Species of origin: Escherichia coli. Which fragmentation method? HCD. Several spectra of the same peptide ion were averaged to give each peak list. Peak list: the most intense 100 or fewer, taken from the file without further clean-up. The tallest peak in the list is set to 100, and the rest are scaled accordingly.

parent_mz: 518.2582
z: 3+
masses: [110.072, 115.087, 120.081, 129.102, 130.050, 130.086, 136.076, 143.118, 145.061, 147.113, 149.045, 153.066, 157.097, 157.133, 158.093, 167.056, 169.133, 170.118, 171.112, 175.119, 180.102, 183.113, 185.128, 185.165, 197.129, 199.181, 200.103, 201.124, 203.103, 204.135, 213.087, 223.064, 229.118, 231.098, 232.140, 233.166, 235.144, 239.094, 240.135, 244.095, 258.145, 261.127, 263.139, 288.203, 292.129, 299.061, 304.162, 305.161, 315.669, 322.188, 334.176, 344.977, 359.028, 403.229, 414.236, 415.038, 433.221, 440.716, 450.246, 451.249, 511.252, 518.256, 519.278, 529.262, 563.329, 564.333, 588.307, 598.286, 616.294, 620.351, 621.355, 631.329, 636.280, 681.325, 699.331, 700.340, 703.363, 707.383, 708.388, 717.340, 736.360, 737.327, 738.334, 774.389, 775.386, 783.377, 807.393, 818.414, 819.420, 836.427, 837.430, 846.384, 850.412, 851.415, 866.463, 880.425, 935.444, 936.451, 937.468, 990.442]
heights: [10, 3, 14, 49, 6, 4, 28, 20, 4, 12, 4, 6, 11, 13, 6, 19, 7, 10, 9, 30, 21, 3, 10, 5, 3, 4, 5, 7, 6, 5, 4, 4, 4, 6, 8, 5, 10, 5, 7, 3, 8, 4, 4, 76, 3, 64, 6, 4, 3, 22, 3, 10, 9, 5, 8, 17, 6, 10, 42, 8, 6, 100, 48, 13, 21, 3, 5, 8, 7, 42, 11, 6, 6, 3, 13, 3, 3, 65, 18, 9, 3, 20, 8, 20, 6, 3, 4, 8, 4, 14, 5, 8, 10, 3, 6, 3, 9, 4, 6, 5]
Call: KEGVN[Deamidated]STESGLQFR, 99%
PTMs: deamidation on N5
Molecular formula: C65H105N19O25
Theoretical neutral mass: 1551.7529 Da
Matched intensity: 42%
Cleavages seen: 11 of 13
Protein match: FKBP-type 22 kDa peptidyl-prolyl cis-trans isomerase (fklB, P0A9L3)
Protein's organism: Escherichia coli
Stretches of unproven order: K1-E2, G3-V4
Fragment annotation: 120.081: immonium F, 175.119: y1, 240.135: b2-H2O, 258.145: b2, 305.161: y2-NH3, 322.188: y2, 414.236: b4, 433.221: y3-NH3, 450.246: y3, 451.249: y3 iso1, 511.252: b5-H2O, 518.256: parent+++, 529.262: b5, 563.329: y4, 564.333: y4 iso1, 588.307: a6, 598.286: b6-H2O, 616.294: b6, 620.351: y5, 621.355: y5 iso1, 699.331: b7-H2O, 700.340: b7-H2O iso1, 707.383: y6, 708.388: y6 iso1, 717.340: b7, 818.414: y7-H2O, 819.420: y7-H2O iso1, 836.427: y7, 837.430: y7 iso1, 846.384: b8, 937.468: y8, 990.442: b10